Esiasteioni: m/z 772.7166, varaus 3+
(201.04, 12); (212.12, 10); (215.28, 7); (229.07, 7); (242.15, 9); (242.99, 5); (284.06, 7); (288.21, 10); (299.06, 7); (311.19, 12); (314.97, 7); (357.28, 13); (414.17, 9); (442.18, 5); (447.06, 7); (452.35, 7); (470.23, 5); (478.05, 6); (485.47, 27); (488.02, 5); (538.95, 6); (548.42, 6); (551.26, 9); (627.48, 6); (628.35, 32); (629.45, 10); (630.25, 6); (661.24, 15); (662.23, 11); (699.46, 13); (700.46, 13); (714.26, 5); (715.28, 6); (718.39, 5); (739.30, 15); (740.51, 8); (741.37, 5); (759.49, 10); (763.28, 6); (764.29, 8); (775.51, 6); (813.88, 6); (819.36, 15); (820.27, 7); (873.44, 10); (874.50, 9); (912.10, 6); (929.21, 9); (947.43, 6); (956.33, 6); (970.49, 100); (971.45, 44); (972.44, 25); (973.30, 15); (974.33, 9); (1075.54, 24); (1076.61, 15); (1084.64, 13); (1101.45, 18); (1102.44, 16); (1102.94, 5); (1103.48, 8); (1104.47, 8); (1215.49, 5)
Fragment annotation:
- y2 +IR, 288.21
- y5 +PNE, 628.35
- y6 +M, 759.49
- y7 +N, 873.44
- y8 +P, 970.49
- y9 +M, 1101.45
- y9^2, 551.26
- b2 +IQ, 242.15
- b4 +SL, 442.18
- b7 +PEA, 739.30
- b11, 1215.49
- b3-H2O, 311.19
- b10-H2O or y9-NH3, 1084.64
- y5 isotope, 629.45
- y8 isotope, 971.45
Best candidate: IQSLPEAYAEIMPNMPNEIR 0.99
Mods: none; Theoretical neutral mass: 2315.1290 Da; Matched intensity: 40%

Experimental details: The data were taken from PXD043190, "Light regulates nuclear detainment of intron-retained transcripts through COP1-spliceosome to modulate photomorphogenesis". Species of origin: Arabidopsis thaliana. The sample: genotype: DCS6 overexpression (YFP tag); treatment: immunoprecipitation bait DCS6 (YFP tag). The protein sample was treated with trypsin for digestion. Acquisition: HCD on Orbitrap Fusion. Fragment masses are of low resolution, good to about 0.5 m/z.